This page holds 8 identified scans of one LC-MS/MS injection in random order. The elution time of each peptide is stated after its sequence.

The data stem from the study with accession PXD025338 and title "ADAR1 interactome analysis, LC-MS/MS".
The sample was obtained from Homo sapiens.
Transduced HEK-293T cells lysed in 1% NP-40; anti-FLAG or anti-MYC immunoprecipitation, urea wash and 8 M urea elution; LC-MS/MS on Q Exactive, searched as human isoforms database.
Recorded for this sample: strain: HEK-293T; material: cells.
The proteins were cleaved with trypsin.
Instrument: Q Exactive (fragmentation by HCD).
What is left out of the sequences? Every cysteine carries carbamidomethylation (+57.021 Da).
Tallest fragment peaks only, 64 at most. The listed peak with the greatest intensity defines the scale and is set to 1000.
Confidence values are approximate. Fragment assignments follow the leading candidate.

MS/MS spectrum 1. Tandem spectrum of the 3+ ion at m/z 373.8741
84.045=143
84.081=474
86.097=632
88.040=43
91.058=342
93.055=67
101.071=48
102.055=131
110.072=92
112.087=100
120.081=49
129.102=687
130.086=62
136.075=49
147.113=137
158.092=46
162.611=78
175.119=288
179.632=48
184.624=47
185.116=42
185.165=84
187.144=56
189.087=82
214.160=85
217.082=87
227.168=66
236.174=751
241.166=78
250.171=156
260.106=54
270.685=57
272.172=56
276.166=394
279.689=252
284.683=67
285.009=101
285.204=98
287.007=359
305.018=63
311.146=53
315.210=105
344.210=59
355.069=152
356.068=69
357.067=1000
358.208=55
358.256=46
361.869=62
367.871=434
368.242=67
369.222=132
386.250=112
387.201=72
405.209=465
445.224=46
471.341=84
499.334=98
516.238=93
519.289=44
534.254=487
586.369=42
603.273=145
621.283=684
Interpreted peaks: {"y5": 621.283, "Imm-L/I": 86.097, "y4": 534.254, "Imm-K-NH3": 84.081, "y3": 405.209, "precursor-H2O+++": 367.871, "y2": 276.166, "y1": 175.119, "b4++": 250.171, "y5-H2O": 603.273, "Imm-E-H2O": 84.045, "b3-NH3": 369.222, "Imm-E": 102.055, "b3": 386.250, "Imm-R-NH3": 112.087, "b2": 285.204, "b4": 499.334, "y4-H2O": 516.238, "internal-SE": 217.082, "a4": 471.341, "internal-SE-CO": 189.087, "b4-H2O++": 241.166, "y3-H2O": 387.201, "b5-H2O++": 284.683, "b3-H2O": 368.242, "b6++": 358.208, "y5++": 311.146, "b3-H2O++": 184.624, "y1-NH3": 158.092, "a3": 358.256, "b5": 586.369, "b3-NH3++": 185.116}
Proposed peptides:
1. RKTLSEETR: 99%
Elution time: 12.4 minutes

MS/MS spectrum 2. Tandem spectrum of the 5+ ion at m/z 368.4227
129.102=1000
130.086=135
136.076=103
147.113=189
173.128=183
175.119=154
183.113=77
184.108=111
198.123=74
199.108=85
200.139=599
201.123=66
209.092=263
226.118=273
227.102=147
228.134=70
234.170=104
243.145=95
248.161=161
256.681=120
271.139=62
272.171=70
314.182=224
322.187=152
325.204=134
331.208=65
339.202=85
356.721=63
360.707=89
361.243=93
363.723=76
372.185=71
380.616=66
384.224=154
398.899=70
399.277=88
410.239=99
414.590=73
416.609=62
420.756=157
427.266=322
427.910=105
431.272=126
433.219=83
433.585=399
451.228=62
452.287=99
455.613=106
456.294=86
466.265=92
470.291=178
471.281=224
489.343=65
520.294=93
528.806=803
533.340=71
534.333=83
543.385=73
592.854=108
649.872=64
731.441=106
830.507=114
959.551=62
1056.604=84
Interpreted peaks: {"y1-H2O": 129.102, "y9++": 528.806, "b2": 200.139, "y11+++": 433.585, "b4": 427.266, "internal-PE-H2O": 209.092, "b3": 314.182, "y12+++": 471.281, "y1": 147.113, "y2": 248.161, "internal-PE": 227.102, "y1-NH3": 130.086, "b8-H2O++": 431.272, "y7": 830.507, "y10++": 592.854, "y6": 731.441, "b4-NH3": 410.239, "internal-KN": 243.145, "y3": 361.243, "y9-NH3++": 520.294, "internal-PE-CO": 199.108, "y9": 1056.604, "b2-NH3": 183.113, "internal-NI": 228.134, "y4": 489.343, "y11++": 649.872, "y8": 959.551}
Proposed peptides:
1. AKNILNKPEVNQKLTK: 99%
Elution time: 28.6 minutes

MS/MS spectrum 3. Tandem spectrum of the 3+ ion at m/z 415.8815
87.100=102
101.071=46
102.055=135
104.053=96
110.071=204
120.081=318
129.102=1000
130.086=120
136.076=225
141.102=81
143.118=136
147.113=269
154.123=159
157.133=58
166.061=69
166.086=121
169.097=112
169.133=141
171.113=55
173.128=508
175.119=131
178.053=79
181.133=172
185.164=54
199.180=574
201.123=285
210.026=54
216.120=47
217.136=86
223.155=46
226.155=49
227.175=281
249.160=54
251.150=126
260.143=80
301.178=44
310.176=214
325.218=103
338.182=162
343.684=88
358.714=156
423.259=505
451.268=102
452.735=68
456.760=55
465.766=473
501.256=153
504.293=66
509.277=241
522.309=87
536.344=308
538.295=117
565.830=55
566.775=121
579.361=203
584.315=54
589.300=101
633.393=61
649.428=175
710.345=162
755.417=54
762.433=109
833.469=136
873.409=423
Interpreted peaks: {"y7": 873.409, "Imm-Y": 136.076, "y2": 338.182, "y6": 710.345, "y8++": 501.256, "y1": 175.119, "y9++": 566.775, "y4": 538.295, "y3": 451.268, "Imm-M": 104.053, "a2": 217.136}
Proposed peptides:
1. LMKYGDSLYR: 99%
Elution time: 38.9 minutes

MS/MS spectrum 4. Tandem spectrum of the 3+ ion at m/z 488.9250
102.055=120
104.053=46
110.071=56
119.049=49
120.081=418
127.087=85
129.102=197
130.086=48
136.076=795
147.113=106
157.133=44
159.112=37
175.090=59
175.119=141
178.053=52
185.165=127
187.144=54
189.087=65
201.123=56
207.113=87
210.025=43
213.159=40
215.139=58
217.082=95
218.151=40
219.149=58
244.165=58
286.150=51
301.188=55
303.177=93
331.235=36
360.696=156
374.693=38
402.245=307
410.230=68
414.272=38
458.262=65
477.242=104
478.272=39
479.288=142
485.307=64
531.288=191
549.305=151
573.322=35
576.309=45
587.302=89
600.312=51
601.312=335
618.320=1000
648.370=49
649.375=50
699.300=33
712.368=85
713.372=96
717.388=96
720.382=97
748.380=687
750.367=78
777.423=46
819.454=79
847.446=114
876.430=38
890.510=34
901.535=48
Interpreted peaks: {"y5": 618.320, "b6": 748.380, "Imm-F": 120.081, "b5": 601.312, "y3": 402.245, "y4": 531.288, "y1": 175.119, "Imm-E": 102.055, "b7": 847.446, "a6": 720.382, "y6": 717.388, "internal-SE": 217.082, "y2": 303.177, "a7": 819.454, "internal-SE-CO": 189.087, "y2-NH3": 286.150, "y5-H2O": 600.312, "Imm-M": 104.053, "a2": 157.133, "b6++": 374.693}
Proposed peptides:
1. ALRMEFVSEVQR: 99%
Another precursor seems to contribute: KSEIEYYAM[Oxidation]LAK (3+, m/z 487.91): y1 147.113, y2 218.151, y3 331.235, b4 458.262, y4 478.272, y5 549.305, b5 587.302, y6 712.368, b6 750.367
Elution time: 48.6 minutes

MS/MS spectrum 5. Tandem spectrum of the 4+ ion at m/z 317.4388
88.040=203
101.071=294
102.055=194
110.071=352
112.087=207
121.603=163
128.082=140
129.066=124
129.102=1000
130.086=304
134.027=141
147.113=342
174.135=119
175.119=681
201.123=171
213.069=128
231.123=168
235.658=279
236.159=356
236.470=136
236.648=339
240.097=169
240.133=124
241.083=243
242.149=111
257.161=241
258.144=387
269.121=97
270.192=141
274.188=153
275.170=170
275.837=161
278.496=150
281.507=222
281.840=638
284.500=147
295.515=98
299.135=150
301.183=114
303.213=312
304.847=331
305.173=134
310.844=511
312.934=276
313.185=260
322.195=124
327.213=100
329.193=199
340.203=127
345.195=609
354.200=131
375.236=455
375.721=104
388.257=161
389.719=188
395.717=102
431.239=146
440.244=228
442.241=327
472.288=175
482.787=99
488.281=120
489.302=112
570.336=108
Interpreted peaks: {"y1-H2O": 129.102, "b6-H2O++": 345.195, "y2-NH3": 258.144, "Imm-H": 110.071, "y1": 147.113, "b4": 442.241, "y1-NH3": 130.086, "Imm-Q": 101.071, "precursor-H2O++++": 312.934, "precursor-H2O++++ iso1": 313.185, "y2-H2O": 257.161, "b8++": 440.244, "Imm-R-NH3": 112.087, "Imm-D": 88.040, "b7++": 389.719, "y2": 275.170, "y3": 388.257, "y7+++": 275.837, "b8-H2O++": 431.239, "b2": 270.192, "b6+++": 236.470, "b6++": 354.200, "y4": 489.302, "b5": 570.336, "b3": 327.213}
Proposed peptides:
1. RLGDKHATLQK: 99%
Elution time: 14.9 minutes

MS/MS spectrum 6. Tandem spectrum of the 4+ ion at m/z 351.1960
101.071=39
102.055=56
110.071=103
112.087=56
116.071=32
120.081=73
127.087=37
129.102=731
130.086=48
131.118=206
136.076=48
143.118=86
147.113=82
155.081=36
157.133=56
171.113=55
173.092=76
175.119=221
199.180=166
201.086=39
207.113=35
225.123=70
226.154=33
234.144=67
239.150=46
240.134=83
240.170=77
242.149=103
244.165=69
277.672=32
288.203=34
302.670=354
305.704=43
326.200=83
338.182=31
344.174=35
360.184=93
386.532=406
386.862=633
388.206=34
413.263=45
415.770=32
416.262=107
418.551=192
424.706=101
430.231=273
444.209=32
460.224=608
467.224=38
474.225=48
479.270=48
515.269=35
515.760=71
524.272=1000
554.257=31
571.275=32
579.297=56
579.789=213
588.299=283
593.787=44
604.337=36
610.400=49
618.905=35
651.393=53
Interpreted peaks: {"y8++": 524.272, "y7++": 460.224, "y4++": 302.670, "y9++": 588.299, "y10+++": 430.231, "y1": 175.119, "y9-NH3++": 579.789, "a2": 199.180, "internal-LQ": 242.149, "y6++": 424.706, "y5++": 360.184, "internal-AE-CO": 173.092, "y8-NH3++": 515.760, "Imm-R-NH3": 112.087, "y9-H2O++": 579.297, "Imm-E": 102.055, "y3-NH3": 474.225, "internal-AE": 201.086, "Imm-Q": 101.071, "y4": 604.337, "y8-H2O++": 515.269, "internal-KAED": 444.209}
Proposed peptides:
1. ILQKAEDLCRR: 99%
Elution time: 26.8 minutes

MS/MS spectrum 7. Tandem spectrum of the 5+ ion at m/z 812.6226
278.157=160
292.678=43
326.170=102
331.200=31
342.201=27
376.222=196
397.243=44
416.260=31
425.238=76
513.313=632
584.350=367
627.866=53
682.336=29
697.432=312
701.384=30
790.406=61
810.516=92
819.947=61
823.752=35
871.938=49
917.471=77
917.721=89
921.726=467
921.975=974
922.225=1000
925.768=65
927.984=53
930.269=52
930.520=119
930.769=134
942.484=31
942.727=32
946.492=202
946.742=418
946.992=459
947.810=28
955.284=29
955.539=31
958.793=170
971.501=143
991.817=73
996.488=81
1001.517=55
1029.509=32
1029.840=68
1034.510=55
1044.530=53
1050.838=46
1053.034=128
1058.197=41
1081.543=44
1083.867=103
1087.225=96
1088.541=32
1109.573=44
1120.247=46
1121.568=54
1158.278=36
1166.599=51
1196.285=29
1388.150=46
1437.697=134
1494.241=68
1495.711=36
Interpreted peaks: {"y4": 513.313, "y5": 584.350, "y6": 697.432, "b3": 376.222, "y18++": 971.501, "y19++": 1053.034, "b28+++": 1083.867, "internal-PDL": 326.170, "y28+++": 1087.225, "y7": 810.516, "internal-LVPD": 425.238, "y15++": 819.947, "y26+++": 1001.517, "y17++": 927.984, "y27+++": 1044.530, "y21++": 1166.599, "b27+++": 1050.838, "y29+++": 1120.247, "y20++": 1109.573, "y5++": 292.678, "y22+++": 823.752, "y3": 416.260, "b6": 701.384, "y31+++": 1196.285, "internal-PDLVQE": 682.336}
Proposed peptides:
1. YLVPDLVQEYIEKHNLYSSESEDRNAGVILAPLQR: 99%
Elution time: 71.3 minutes

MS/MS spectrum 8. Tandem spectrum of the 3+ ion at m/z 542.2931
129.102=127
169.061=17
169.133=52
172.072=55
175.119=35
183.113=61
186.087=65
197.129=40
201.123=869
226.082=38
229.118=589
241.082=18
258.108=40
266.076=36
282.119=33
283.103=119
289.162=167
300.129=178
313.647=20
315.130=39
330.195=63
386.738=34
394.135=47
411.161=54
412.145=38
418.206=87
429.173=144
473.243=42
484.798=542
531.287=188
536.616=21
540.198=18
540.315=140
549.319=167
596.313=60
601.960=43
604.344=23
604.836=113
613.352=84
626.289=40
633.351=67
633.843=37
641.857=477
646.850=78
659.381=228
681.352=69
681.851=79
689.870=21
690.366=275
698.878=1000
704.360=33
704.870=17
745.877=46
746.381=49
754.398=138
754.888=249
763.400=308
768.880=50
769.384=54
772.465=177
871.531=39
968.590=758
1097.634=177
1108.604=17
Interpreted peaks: {"y12++": 698.878, "a2": 201.123, "y8": 968.590, "b2": 229.118, "y8++": 484.798, "y11++": 641.857, "y13++": 763.400, "y12-NH3++": 690.366, "y13-NH3++": 754.888, "y5": 659.381, "y4": 531.287, "internal-NGQ": 300.129, "y6": 772.465, "y9": 1097.634, "y9++": 549.319, "y2": 289.162, "internal-ENGQ": 429.173, "y9-H2O++": 540.315, "y13-H2O++": 754.398, "y10-NH3++": 604.836, "y3": 418.206, "y10++": 613.352, "y11-NH3++": 633.351, "internal-GQ": 186.087, "y5++": 330.195, "internal-NG": 172.072, "internal-PV-CO": 169.133, "internal-QE": 258.108, "internal-PV": 197.129, "internal-GQE": 315.130, "y7": 871.531, "y1": 175.119, "y6++": 386.738, "b11++": 604.344, "precursor-NH3+++": 536.616, "y12-H2O++": 689.870}
Proposed peptides:
1. VENGQEPVIKLENR: 99%
Elution time: 38.6 minutes